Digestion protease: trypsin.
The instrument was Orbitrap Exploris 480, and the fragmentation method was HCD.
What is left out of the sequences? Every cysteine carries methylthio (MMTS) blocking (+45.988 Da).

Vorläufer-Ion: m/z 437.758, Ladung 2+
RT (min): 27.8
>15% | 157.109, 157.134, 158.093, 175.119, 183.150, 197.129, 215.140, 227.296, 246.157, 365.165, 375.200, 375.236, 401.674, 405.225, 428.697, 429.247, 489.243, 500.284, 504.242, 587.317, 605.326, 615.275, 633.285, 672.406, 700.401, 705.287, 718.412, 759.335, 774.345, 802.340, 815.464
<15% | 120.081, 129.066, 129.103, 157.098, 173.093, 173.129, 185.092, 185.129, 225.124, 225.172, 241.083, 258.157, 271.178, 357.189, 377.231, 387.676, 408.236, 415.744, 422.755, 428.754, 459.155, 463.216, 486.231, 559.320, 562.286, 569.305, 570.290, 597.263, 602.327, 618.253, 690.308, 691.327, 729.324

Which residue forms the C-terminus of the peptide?
R (arginine).

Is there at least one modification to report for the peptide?
Nope.

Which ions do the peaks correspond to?
y_1 (175.12), y_3 (375.24), y_5 (605.33), y_6 (718.41), b_4 (500.28), b_5 (587.32), b_6 (700.40), y_1-H2O (157.11), y_1-NH3 (158.09), y_2-NH3 (271.18), b_5-H2O (569.31), b_5-NH3 (570.29), a_5 (559.32), a_6 (672.41), precursor-H2O++ (428.75), precursor-NH3++ (429.25)

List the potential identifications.
RITESLR - confident

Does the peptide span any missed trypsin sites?
It contains 1, located after R1.